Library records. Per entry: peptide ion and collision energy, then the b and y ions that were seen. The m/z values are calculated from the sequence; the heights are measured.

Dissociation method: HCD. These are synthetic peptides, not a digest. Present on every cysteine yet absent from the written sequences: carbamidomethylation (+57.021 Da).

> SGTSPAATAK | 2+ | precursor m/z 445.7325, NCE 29
145.061 1683 [b2]
147.113 2062 [y1]
218.150 674 [y2]
246.108 1157 [b3]
279.666 3523 [y6++]
319.198 850 [y3]
323.182 840 [y7++]
333.140 107 [b4]
390.235 789 [y4]
461.272 1151 [y5]
558.325 10000 [y6]
645.357 4248 [y7]
746.404 1152 [y8]
803.426 531 [y9]

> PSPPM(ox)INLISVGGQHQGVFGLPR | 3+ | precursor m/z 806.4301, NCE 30
175.119 2247 [y1]
185.092 7728 [b2]
272.172 5614 [y2]
282.145 1085 [b3]
379.198 464 [b4]
385.256 969 [y3]
442.277 3539 [y4]
505.780 9416 [y9++]
526.233 813 [b5]
589.346 6379 [y5]
598.320 2481 [y11++]
626.831 5325 [y12++]
639.317 1386 [b6]
676.365 4031 [y13++]
688.414 1420 [y6]
719.881 7968 [y14++]
776.423 5273 [y15++]
832.965 2205 [y16++]
836.927 728 [b16++]
866.444 1391 [b8]
873.494 10000 [y8]
889.987 5273 [y17++]
946.529 3984 [y18++]
1010.553 4481 [y9]
1020.046 1507 [y19++]
1066.560 1002 [b10]
1068.573 9372 [y20++]
1117.099 3848 [y21++]
1160.615 1800 [y22++]
1195.633 1253 [y11]
1252.655 4771 [y12]
1351.723 1501 [y13]
1438.755 3768 [y14]
1551.839 786 [y15]

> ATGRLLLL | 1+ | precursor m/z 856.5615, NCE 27
386.215 5298 [b4]
499.299 1371 [b5]
612.383 2251 [b6]
725.467 10000 [b7]